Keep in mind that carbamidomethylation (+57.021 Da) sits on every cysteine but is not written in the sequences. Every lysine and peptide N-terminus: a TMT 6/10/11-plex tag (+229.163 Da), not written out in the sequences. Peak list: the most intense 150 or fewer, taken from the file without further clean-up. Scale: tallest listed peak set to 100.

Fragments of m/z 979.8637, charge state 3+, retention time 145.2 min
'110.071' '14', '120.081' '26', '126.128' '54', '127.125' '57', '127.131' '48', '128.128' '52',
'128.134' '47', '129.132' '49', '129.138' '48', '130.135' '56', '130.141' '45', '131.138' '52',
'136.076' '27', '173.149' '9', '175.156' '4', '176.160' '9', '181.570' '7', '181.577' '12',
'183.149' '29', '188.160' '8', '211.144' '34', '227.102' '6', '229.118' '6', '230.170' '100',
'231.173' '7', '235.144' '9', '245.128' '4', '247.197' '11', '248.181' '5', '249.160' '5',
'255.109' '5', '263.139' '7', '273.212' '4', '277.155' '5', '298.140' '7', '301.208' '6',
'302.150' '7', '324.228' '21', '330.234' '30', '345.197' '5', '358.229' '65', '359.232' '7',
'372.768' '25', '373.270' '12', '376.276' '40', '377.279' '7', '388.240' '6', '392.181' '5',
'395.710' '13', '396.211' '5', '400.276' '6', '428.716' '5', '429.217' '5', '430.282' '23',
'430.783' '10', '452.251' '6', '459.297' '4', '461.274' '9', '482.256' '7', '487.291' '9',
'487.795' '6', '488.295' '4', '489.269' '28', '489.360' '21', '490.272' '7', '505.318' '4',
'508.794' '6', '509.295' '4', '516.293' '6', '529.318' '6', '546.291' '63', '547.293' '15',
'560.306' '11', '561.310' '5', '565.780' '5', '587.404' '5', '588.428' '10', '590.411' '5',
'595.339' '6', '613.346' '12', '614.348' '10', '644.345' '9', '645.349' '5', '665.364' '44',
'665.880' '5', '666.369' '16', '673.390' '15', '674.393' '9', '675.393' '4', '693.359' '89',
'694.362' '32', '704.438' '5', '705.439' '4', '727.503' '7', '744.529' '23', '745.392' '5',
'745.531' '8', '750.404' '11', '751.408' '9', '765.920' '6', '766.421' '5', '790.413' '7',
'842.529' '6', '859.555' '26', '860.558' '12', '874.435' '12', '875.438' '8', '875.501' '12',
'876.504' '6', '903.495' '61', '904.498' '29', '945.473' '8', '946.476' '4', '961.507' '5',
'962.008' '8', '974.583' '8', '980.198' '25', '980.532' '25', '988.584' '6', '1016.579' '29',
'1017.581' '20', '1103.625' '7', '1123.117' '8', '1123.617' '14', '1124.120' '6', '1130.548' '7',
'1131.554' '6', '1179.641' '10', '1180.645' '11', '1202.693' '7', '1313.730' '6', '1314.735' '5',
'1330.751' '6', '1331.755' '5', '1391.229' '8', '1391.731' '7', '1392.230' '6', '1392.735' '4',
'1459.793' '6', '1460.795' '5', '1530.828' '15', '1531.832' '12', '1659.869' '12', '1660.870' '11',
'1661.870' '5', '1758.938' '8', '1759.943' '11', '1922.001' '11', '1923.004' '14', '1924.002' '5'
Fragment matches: 376.276 = y1+, 489.360 = y2+, 588.428 = y3+, 744.529 = y4+, 372.768 = y4++, 859.555 = y5+, 430.282 = y5++, 974.583 = y6+, 1103.625 = y7+, 1202.693 = y8+, 1330.751 = y9+, 665.880 = y9++, 1459.793 = y10+, 1530.828 = y11+, 765.920 = y11++, 1659.869 = y12+, 1758.938 = y13+, 1922.001 = y14+, 961.507 = y14++, 1123.117 = y17++, 358.229 = b1+, 489.269 = b2+, 546.291 = b3+, 693.359 = b4+, 790.413 = b5+, 903.495 = b6+, 1016.579 = b7+, 1179.641 = b8+, 727.503 = y4-NH3+, 842.529 = y5-NH3+, 1313.730 = y9-NH3+, 330.234 = a1+, 461.274 = a2+, 665.364 = a4+, 875.501 = a6+, 988.584 = a7+, 183.149 = int(PL-CO), 211.144 = int(PL), 229.118 = int(VE), 235.144 = int(YV-CO), 245.128 = int(FP), 249.160 = int(IY-CO), 263.139 = int(YV), 277.155 = int(IY), 302.150 = int(GFP), 324.228 = int(PLI), 392.181 = int(YVE), 487.291 = int(PLIY), 120.081 = imm(F), 136.076 = imm(Y), 230.170 = whole tag, 126.128 = reporter, 127.125 = reporter, 127.131 = reporter, 128.128 = reporter, 128.134 = reporter, 129.132 = reporter, 129.138 = reporter, 130.135 = reporter, 130.141 = reporter, 131.138 = reporter, 231.173 = whole tag isotope, 359.232 = b1+ isotope, 373.270 = y4++ isotope, 377.279 = y1+ isotope, 430.783 = y5++ isotope, 488.295 = int(PLIY) isotope, 490.272 = b2+ isotope, 547.293 = b3+ isotope, 666.369 = a4+ isotope, 694.362 = b4+ isotope, 745.531 = y4+ isotope, 766.421 = y11++ isotope, 860.558 = y5+ isotope, 876.504 = a6+ isotope, 904.498 = b6+ isotope, 962.008 = y14++ isotope, 1017.581 = b7+ isotope, 1123.617 = y17++ isotope, 1124.120 = y17++ 2nd isotope, 1180.645 = b8+ isotope, 1314.735 = y9-NH3+ isotope, 1331.755 = y9+ isotope, 1460.795 = y10+ isotope, 1531.832 = y11+ isotope, 1660.870 = y12+ isotope, 1661.870 = y12+ 2nd isotope, 1759.943 = y13+ isotope, 1923.004 = y14+ isotope, 1924.002 = y14+ 2nd isotope
Possible sequences: {"QMGFPLIYVEAEQVEDDRVLK": "99%"}
Modifications: only the fixed ones
Molecular formula: C127[13C]8H215N29[15N]2O39S
Theoretical neutral mass: 2936.5723 Da
Matched intensity: 80%
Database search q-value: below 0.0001
Protein match: Puromycin-sensitive aminopeptidase (Npepps, Q11011)
Measured neutral mass: 2936.569 Da

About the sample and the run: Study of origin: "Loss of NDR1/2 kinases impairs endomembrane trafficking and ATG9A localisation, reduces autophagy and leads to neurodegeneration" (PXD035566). The sample originates from Mus musculus. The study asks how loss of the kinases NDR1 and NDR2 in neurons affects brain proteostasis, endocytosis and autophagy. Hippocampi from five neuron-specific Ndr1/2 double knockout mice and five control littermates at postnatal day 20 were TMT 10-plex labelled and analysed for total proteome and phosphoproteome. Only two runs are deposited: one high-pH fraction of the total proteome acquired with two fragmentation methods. Sample details: strain: C57BL/6J background; material: hippocampus; time: postnatal day 20; extract: total proteome (phospho-enrichment flow-through), high-pH reversed-phase fraction; tmt mix: 5 control and 5 Ndr1/2 double knockout hippocampi; fraction: high-pH fraction 4. Digestion protease: trypsin. Tandem mass spectra were obtained on Orbitrap Eclipse by means of HCD fragmentation.